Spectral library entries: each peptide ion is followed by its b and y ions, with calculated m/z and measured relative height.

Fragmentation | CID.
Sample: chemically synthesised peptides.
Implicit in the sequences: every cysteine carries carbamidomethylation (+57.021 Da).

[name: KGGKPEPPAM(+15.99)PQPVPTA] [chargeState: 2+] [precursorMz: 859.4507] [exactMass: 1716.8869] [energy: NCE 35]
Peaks
288.155  13 (y3); 371.240  5 (b4); 484.277  6 (y5)
597.336  20 (b6); 617.816  7 (b12²⁺); 666.342  3 (b13²⁺)
694.388  2 (b7); 709.388  8 (y7); 715.877  100 (b14²⁺)
764.403  4 (b15²⁺); 766.893  1 (y15²⁺); 795.403  5 (y16²⁺)
814.927  13 (b16²⁺); 1009.514  12 (b10); 1106.566  1 (b11)
1121.566  18 (y11); 1234.625  13 (b12); 1347.661  4 (y13)
1430.746  19 (b14)
//

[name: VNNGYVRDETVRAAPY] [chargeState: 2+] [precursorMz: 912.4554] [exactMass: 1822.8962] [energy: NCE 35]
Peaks
279.134  26 (y2); 328.162  2 (b3); 350.171  2 (y3)
385.183  11 (b4); 511.251  2 (y9²⁺); 548.246  4 (b5)
574.770  4 (b10²⁺); 577.309  20 (y5); 589.302  7 (y10²⁺)
624.304  4 (b11²⁺); 638.836  7 (y11²⁺); 647.315  2 (b6)
676.378  20 (y6); 702.355  100 (b12²⁺); 720.367  15 (y12²⁺)
737.873  46 (b13²⁺); 748.878  30 (y13²⁺); 773.392  89 (b14²⁺)
777.425  80 (y7); 803.416  33 (b7); 805.900  30 (y14²⁺)
821.918  83 (b15²⁺); 862.921  13 (y15²⁺); 906.468  17 (y8)
918.443  67 (b8); 1021.495  52 (y9); 1047.485  54 (b9)
1148.533  15 (b10); 1247.601  20 (b11)
//

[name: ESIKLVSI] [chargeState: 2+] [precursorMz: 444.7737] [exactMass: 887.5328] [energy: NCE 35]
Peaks
132.102  6 (y1); 219.134  100 (y2); 318.202  6 (y3)
336.736  1 (y6²⁺); 431.286  14 (y4); 559.381  12 (y5)
670.413  7 (b6); 672.465  2 (y6); 757.445  5 (b7)
//

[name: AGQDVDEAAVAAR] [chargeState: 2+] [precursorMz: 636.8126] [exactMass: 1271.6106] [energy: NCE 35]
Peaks
246.156  9 (y2); 257.124  4 (b3); 317.193  39 (y3)
372.151  9 (b4); 416.262  31 (y4); 471.220  26 (b5)
487.299  33 (y5); 508.754  2 (y10²⁺); 558.336  22 (y6)
572.783  28 (y11²⁺); 586.247  13 (b6); 601.294  15 (y12²⁺)
687.378  21 (y7); 715.289  6 (b7); 786.326  12 (b8)
802.405  100 (y8); 857.364  17 (b9); 901.474  19 (y9)
956.432  31 (b10); 1016.501  25 (y10); 1027.469  12 (b11)
1098.506  7 (b12)
//